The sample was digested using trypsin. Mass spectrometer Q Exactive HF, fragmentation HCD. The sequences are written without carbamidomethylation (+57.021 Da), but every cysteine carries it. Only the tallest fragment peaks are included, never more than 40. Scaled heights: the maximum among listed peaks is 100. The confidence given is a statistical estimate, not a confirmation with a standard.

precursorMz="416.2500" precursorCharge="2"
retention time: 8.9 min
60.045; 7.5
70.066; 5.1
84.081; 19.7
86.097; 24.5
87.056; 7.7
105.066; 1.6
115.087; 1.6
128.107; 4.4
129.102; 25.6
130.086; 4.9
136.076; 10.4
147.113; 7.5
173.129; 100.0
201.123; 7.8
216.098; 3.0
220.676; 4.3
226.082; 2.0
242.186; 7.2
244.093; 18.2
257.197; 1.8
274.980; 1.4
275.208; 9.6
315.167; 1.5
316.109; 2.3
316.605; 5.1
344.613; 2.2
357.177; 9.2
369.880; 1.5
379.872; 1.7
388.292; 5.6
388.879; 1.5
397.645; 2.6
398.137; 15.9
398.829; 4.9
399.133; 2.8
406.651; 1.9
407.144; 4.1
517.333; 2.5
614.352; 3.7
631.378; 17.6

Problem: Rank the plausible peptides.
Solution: {"SINELKK": "probable, 95%"}

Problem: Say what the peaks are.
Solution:
173.129 a2
129.102 y1-H2O
86.097 immonium L/I
84.081 immonium K-NH3
244.093 int NE
631.378 y5
275.208 y2
357.177 int INE
201.123 b2
87.056 immonium N
60.045 a1
147.113 y1
242.186 int LK
388.292 y3
130.086 y1-NH3
614.352 y5-NH3
216.098 int NE-CO
517.333 y4
226.082 int NE-H2O
257.197 y2-H2O
315.167 b3

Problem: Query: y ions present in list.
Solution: y1, y2, y3, y4 and y5.